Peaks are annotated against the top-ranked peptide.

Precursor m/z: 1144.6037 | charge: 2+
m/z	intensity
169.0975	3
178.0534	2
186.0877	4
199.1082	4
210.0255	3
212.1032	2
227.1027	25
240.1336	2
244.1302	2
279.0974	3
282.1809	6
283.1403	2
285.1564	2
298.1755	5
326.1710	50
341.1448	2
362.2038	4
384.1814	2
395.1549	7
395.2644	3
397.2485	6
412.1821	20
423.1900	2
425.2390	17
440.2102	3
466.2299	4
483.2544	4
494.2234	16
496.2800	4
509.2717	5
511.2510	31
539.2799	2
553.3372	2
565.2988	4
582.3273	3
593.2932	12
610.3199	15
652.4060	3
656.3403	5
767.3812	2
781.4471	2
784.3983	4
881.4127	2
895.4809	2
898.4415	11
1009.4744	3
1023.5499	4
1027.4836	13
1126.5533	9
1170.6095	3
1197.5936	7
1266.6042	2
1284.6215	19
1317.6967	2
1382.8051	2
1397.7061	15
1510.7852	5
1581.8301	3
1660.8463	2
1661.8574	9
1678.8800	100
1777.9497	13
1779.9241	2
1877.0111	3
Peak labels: y3 362.2038, y4 509.2717, y5 656.3403, y6 784.3983, y7 898.4415, y8 1027.4836, y9 1126.5533, y10 1197.5936, y11 1284.6215, y12 1397.7061, y13 1510.7852, y14 1581.8301, y15 1678.8800, y16 1777.9497, y17 1877.0111, b2 186.0877, b3 283.1403, b4 412.1821, b5 511.2510, b6 610.3199, b17 1779.9241, y7-17 881.4127, y8-18 1009.4744, y11-18 1266.6042, y15-17 1661.8574, b4-17 395.1549, b5-17 494.2234, b6-17 593.2932, a5 483.2544, a6 582.3273, int. PA 169.0975, int. PE-28 199.1082, int. NP 212.1032, int. PE 227.1027, int. PAI 282.1809, int. PEV 326.1710, int. NPE 341.1448, int. PAII 395.2644, int. PEVV 425.2390, int. PAIISA 553.3372
Proposed sequence: ANPEVVPAIISAVENQFFSQK
Confidence: 0.99
Mods: none
Monoisotopic mass: 2287.1848 Da
Mass error: +3.5 ppm
Matched intensity: 87%
Cleavages seen: 17 of 20
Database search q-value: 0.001
Source protein: Acetyl-coenzyme A synthetase 2 (ACS2, P52910)
Residues: 661-681
Protein's organism: Saccharomyces cerevisiae
Observed mass: 2287.193 Da
Residues whose order the peaks leave open: A1-N2, S19-K21

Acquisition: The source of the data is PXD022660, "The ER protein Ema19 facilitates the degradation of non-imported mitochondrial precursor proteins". Organisms in this study: Chlamydomonas reinhardtii and Saccharomyces cerevisiae. Sample details: material: cell lysate; medium: full medium with 2% glucose; extract: GFP-Trap co-immunoprecipitation, on-bead tryptic digest. The protein sample was treated with trypsin for digestion. Instrument | Q Exactive HF. Multiply charged fragments may be listed at their singly charged m/z, since the data were charge-deconvoluted.